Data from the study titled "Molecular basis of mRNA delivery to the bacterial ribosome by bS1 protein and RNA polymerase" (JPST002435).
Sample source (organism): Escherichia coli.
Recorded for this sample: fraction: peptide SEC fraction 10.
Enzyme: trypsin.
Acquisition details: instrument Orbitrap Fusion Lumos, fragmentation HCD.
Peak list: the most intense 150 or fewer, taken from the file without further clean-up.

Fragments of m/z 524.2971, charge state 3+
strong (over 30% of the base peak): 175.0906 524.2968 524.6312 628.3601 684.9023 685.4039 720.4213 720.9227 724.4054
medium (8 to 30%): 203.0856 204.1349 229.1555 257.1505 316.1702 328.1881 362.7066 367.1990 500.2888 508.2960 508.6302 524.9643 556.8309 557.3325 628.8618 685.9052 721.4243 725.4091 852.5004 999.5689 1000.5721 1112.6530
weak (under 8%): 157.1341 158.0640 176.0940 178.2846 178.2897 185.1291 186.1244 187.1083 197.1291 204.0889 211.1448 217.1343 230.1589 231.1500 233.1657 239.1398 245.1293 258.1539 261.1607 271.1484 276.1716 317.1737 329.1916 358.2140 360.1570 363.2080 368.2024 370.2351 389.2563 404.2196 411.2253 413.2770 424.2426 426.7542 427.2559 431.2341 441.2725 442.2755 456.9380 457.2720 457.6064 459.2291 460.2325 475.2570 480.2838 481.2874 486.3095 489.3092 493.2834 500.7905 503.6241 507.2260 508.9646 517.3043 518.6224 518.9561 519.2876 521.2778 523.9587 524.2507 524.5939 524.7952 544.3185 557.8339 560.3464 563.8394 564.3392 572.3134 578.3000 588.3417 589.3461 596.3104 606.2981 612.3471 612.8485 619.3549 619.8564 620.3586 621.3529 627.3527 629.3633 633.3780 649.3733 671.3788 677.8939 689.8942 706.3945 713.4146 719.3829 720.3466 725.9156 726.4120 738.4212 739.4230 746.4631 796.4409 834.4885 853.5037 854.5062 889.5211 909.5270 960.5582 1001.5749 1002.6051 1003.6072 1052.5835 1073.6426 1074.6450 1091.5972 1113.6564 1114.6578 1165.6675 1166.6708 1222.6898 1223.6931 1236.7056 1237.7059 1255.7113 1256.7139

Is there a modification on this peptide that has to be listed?
Affirmative: methylation on E4.

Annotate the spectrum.
y2 204.1349; y3 367.1990; y4 480.2838; y5 627.3527; y6 724.4054; y6^2 362.7066; y7 852.5004; y7^2 426.7542; y8 999.5689; y8^2 500.2888; y9 1112.6530; y9^2 556.8309; y10 1255.7113; y10^2 628.3601; y11^2 684.9023; y11^3 456.9380; y12^2 720.4213; b2 203.0856; b3 316.1702; b4 459.2291; b5 572.3134; b6 719.3829; b7^2 424.2426; b9 1091.5972; y2-H2O 186.1244; y2-NH3 187.1083; y10-H2O^2 619.3549; a2 175.0906; a4 431.2341; a5 544.3185; parent-NH3^3 518.6224; parent^3 524.2968; int(AL-CO) 157.1341; int(AL) 185.1291; int(PF-CO) 217.1343; int(LE(me)-CO) 229.1555; int(LF-CO) 233.1657; int(LE(me)-H2O) 239.1398; int(PF) 245.1293; int(LE(me)) 257.1505; int(LF) 261.1607; int(FK) 276.1716; int(ALE(me)) 328.1881; int(PFI) 358.2140; int(LE(me)L) 370.2351; int(LFK) 389.2563; int(E(me)LF) 404.2196; int(ALE(me)L) 441.2725; int(LFKP) 486.3095; int(LE(me)LF) 517.3043; int(PFIY) 521.2778; int(PFIYG) 578.3000; a2 13C 176.0940; b2 13C 204.0889; int(LE(me)-CO) 13C 230.1589; int(LE(me)) 13C 258.1539; b3 13C 317.1737; int(ALE(me)) 13C 329.1916; y6^2 13C 363.2080; y3 13C 368.2024; y7^2 13C 427.2559; int(ALE(me)L) 13C 442.2755; y11^3 13C 457.2720; y11^3 13C2 457.6064; b4 13C 460.2325; y4 13C 481.2874; y8^2 13C 500.7905; parent-NH3^3 13C 518.9561; parent-NH3^3 13C2 519.2876; parent^3 13C 524.6312; parent^3 13C2 524.9643; y9^2 13C 557.3325; y9^2 13C2 557.8339; y10-H2O^2 13C 619.8564; y10-H2O^2 13C2 620.3586; y10^2 13C 628.8618; y10^2 13C2 629.3633; y11^2 13C 685.4039; y11^2 13C2 685.9052; y12^2 13C 720.9227; y12^2 13C2 721.4243; y6 13C 725.4091; y6 13C2 726.4120; y7 13C 853.5037; y7 13C2 854.5062; y8 13C 1000.5721; y8 13C2 1001.5749; y9 13C 1113.6564; y9 13C2 1114.6578; y10 13C 1256.7139

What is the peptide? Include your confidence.
MALE(me)LFKPFIYGK
Conf.: good